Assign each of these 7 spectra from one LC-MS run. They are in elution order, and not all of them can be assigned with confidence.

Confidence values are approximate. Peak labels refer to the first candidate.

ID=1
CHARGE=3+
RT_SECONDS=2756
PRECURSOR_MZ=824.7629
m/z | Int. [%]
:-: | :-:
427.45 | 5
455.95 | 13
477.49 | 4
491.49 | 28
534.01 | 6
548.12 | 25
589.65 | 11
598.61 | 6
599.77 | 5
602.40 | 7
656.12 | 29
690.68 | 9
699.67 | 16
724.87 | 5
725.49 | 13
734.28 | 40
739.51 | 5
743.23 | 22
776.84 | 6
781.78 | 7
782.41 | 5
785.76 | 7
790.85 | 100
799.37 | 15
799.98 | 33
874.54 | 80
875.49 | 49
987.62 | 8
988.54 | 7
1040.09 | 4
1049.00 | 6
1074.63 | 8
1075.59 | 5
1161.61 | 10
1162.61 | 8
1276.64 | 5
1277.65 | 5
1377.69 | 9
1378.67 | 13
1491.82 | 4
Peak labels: {"790.85": "b14-H2O++ or b14-NH3++", "874.54": "y8", "875.49": "y8 iso1", "734.28": "b13-H2O++ or b13-NH3++", "656.12": "b11++", "491.49": "b8++", "548.12": "b9++", "743.23": "b13++", "699.67": "b12++", "799.37": "b14++", "455.95": "b7++", "1161.61": "y11", "1377.69": "y13", "690.68": "b12-H2O++", "1074.63": "y10", "1162.61": "y11 iso1", "987.62": "y9", "602.40": "b4", "781.78": "y15++", "598.61": "b10++", "1276.64": "y12", "1277.65": "y12 iso1", "1075.59": "y10 iso1", "739.51": "b5", "427.45": "b6++"}
Peptide call: [+229.1629]-TTGIHNGAITDSSLPTNSVSNR at M+1
Certainty: highly likely, 95%
Calculated monoisotopic mass: 2470.2615 Da; Intensity explained: 80%; Cleavages seen: 11 of 21; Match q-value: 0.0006; Organism: Homo sapiens; Measured neutral mass: 2471.267 Da (M+1 peak)

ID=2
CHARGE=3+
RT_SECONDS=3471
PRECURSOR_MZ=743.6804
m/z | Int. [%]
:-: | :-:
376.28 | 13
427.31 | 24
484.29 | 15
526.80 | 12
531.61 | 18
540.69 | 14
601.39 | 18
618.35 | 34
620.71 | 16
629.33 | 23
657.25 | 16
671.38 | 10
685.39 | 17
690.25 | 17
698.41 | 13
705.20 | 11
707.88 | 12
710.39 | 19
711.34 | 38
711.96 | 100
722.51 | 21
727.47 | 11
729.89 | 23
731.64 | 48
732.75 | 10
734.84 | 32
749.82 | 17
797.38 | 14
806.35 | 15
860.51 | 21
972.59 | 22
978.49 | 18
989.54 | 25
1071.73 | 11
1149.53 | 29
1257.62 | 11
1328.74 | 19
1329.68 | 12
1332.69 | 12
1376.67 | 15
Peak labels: {"731.64": "y6", "618.35": "y5", "1149.53": "y9", "989.54": "y8", "427.31": "b5++", "629.33": "y16+++", "860.51": "y7", "710.39": "a4", "601.39": "b3", "978.49": "b15++", "685.39": "b10++", "749.82": "b11++", "620.71": "b9++", "484.29": "b7++", "1376.67": "y12", "540.69": "b8++", "797.38": "b12-H2O++", "732.75": "y6 iso1"}
Peptide call: [+229.1629]-NPC[+57.0215]HN[+0.9840]GGLC[+57.0215]EEISQEVR
Certainty: highly likely, 90%
Alternative assignments: [+229.1629]-N[+0.9840]PC[+57.0215]HNGGLC[+57.0215]EEISQEVR (less likely, 5%)
Calculated monoisotopic mass: 2228.0153 Da; Mass error: +1.8 ppm; Intensity explained: 46%; Cleavages seen: 10 of 16; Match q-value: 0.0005; Organism: Homo sapiens; Measured neutral mass: 2228.019 Da

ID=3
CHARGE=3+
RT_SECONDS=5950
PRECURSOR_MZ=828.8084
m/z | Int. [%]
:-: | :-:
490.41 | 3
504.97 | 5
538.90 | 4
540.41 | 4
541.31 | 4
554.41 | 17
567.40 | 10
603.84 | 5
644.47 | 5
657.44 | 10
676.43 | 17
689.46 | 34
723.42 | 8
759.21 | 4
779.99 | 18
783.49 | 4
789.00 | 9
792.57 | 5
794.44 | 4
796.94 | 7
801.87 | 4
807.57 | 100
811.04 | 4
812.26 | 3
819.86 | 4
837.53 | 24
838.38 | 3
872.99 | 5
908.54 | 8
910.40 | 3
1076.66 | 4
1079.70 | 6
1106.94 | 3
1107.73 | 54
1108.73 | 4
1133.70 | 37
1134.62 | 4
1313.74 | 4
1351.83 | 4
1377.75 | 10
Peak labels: {"1107.73": "b10", "1133.70": "y12", "689.46": "y14++", "837.53": "y9", "779.99": "b14-H2O++", "554.41": "b10++", "676.43": "b12++", "1377.75": "y14", "567.40": "y12++", "789.00": "b14++", "908.54": "y10", "723.42": "y8-NH3", "1079.70": "a10", "872.99": "b16++", "504.97": "b9++", "1134.62": "y12 iso1", "1351.83": "b12", "783.49": "b6", "1108.73": "b10 iso1", "838.38": "y9 iso1"}
Peptide call: [+229.1629]-AAGR[+28.0313]GIPAGVPM[+15.9949]PQAPAGLAGPVR
Certainty: less likely, 35%
Measured neutral mass: 2483.403 Da

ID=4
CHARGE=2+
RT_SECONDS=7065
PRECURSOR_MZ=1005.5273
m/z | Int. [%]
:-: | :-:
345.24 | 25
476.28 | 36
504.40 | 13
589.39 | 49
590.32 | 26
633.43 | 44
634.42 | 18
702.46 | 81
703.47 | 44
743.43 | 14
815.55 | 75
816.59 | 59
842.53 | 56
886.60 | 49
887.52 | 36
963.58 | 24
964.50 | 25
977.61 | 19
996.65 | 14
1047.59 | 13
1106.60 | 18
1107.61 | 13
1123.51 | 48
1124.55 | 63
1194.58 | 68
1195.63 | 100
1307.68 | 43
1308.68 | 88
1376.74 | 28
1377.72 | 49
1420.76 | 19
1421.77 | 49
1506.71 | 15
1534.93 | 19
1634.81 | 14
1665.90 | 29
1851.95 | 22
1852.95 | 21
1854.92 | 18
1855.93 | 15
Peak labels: {"702.46": "b4", "815.55": "b5", "1194.58": "y8", "589.39": "b3", "886.60": "b6", "1123.51": "y7", "703.47": "b4 iso1", "633.43": "y3", "1307.68": "y9", "476.28": "b2", "1376.74": "b10", "345.24": "b1", "963.58": "y6", "1420.76": "y10", "1106.60": "y7-NH3", "634.42": "y3 iso1", "1107.61": "y7-NH3 iso1", "504.40": "y2"}
Peptide call: [+229.1629]-DMLLLAC[+57.0215]SQDEQK[+229.1629] at M+1
Certainty: about even, 60%
Alternative assignments: [+229.1629]-DMLLLAC[+57.0215]SQ[+0.9840]DEQK[+229.1629] (about even, 40%)
Organism: Homo sapiens; Measured neutral mass: 2009.040 Da (M+1 peak)

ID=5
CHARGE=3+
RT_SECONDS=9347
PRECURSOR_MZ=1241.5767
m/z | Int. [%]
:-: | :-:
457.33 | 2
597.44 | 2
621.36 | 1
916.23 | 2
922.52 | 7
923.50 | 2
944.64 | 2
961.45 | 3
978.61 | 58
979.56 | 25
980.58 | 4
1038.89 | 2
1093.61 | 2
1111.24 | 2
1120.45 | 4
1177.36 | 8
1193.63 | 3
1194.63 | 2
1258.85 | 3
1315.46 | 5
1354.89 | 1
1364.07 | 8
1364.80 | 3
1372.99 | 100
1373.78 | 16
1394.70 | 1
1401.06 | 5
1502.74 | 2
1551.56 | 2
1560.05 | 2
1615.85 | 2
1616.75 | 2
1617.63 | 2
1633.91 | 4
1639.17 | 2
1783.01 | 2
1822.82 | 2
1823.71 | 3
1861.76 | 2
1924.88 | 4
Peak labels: {"1372.99": "b21++", "978.61": "y8", "979.56": "y8 iso1", "1364.07": "b21-H2O++", "922.52": "b6", "1401.06": "y23++", "1120.45": "b17++", "1633.91": "b25++", "961.45": "y8-NH3", "1193.63": "b8", "597.44": "b8++", "1616.75": "b11 iso1", "457.33": "y4", "1615.85": "b11", "923.50": "b6 iso1", "1093.61": "y9", "1194.63": "b8 iso1"}
Peptide call: [+229.1629]-SETFLDRDYC[+57.0215]VSQ[+0.9840]GTSYNYLDPNYFPANR
Certainty: about even, 40%
Alternative assignments: [+229.1629]-SETFLDRDYC[+57.0215]VSQGTSYNYLDPNYFPANR at M+1 (less likely, 30%); [+229.1629]-SETFLDRDYC[+57.0215]VSQGTSYN[+0.9840]YLDPNYFPANR (less likely, 20%)
Organism: Homo sapiens; Measured neutral mass: 3721.708 Da

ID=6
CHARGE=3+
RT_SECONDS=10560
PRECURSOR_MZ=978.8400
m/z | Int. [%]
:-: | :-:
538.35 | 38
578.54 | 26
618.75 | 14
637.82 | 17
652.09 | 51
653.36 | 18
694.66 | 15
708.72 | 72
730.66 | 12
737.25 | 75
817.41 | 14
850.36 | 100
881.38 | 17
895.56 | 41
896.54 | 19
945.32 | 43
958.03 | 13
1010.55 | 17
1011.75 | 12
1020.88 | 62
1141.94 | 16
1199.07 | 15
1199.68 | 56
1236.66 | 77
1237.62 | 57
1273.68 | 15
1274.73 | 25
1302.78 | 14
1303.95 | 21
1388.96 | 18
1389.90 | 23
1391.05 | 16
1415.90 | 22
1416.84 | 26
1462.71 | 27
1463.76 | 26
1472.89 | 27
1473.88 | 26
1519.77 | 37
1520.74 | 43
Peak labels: {"850.36": "b14++", "1236.66": "y10", "737.25": "b12++", "708.72": "b11++", "1020.88": "b17++", "1237.62": "y10 iso1", "652.09": "b10++", "1520.74": "y13 iso1", "895.56": "y7", "538.35": "y4", "1519.77": "y13", "1472.89": "b12", "1462.71": "y12", "1473.88": "b12 iso1", "1463.76": "y12 iso1", "578.54": "b9++", "1415.90": "b11", "1303.95": "y23++", "896.54": "y7 iso1", "653.36": "y5", "1010.55": "y8", "1141.94": "b19++", "1199.07": "b20++", "618.75": "y10++", "1302.78": "b10"}
Peptide call: [+229.1629]-VSRPQTGLSFLGPEPEDLEDLYSR
Certainty: highly likely, 90%
Calculated monoisotopic mass: 2933.4974 Da; Mass error: +0.3 ppm; Intensity explained: 75%; Cleavages seen: 10 of 23; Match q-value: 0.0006; Organism: Homo sapiens; Measured neutral mass: 2933.498 Da

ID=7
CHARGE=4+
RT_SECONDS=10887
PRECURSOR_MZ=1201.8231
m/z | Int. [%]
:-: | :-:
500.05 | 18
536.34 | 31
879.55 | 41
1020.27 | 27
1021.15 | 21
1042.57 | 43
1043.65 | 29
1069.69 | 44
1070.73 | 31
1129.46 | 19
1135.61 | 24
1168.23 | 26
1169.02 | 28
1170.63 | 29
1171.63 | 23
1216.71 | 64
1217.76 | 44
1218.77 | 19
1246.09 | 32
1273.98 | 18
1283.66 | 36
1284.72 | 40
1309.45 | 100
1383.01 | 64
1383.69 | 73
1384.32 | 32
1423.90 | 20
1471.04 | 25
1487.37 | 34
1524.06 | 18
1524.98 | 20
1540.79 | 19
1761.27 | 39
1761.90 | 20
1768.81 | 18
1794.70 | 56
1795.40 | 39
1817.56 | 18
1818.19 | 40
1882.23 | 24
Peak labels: {"1383.01": "b24++", "1042.57": "y6", "879.55": "y5", "1283.66": "y8", "536.34": "y2", "1170.63": "y7", "1043.65": "y6 iso1", "1020.27": "y16++", "1171.63": "y7 iso1", "1524.06": "b27++"}
Peptide call: [+229.1629]-EN[+0.9840]GLNAGLAFPTGC[+57.0215]SLNNC[+57.0215]AAHYTPNAGDTTVLQYDDIC[+57.0215]K[+229.1629] at M+2
Certainty: less likely, 30%
Alternative assignments: [+229.1629]-ENGLNAGLAFPTGC[+57.0215]SLNNC[+57.0215]AAHYTPN[+0.9840]AGDTTVLQYDDIC[+57.0215]K[+229.1629] at M+2 (less likely, 15%); [+229.1629]-ENGLNAGLAFPTGC[+57.0215]SLN[+0.9840]NC[+57.0215]AAHYTPNAGDTTVLQYDDIC[+57.0215]K[+229.1629] at M+2 (less likely, 15%); [+229.1629]-ENGLNAGLAFPTGC[+57.0215]SLNN[+0.9840]C[+57.0215]AAHYTPNAGDTTVLQYDDIC[+57.0215]K[+229.1629] at M+2 (less likely, 15%)
Measured neutral mass: 4803.263 Da (M+2 peak)

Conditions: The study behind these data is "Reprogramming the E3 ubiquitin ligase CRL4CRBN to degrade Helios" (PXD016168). The sample is from Homo sapiens. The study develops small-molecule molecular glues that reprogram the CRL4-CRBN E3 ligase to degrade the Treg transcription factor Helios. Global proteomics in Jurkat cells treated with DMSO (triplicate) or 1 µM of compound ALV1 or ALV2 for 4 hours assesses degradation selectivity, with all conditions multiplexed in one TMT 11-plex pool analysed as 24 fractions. Recorded for this sample: run type: fraction series; strain: Jurkat; material: cells; health: T-cell acute lymphoblastic leukemia cell line; time: 4 hours; tmt channels: vehicle (DMSO) x3, ALV1 1 µM, ALV2 1 µM; fraction: 8. Digestion protease: trypsin. For these measurements the instrument was Orbitrap Fusion Lumos and fragmentation was done by CID. Low-resolution MS/MS; allow 0.5 m/z on fragment masses.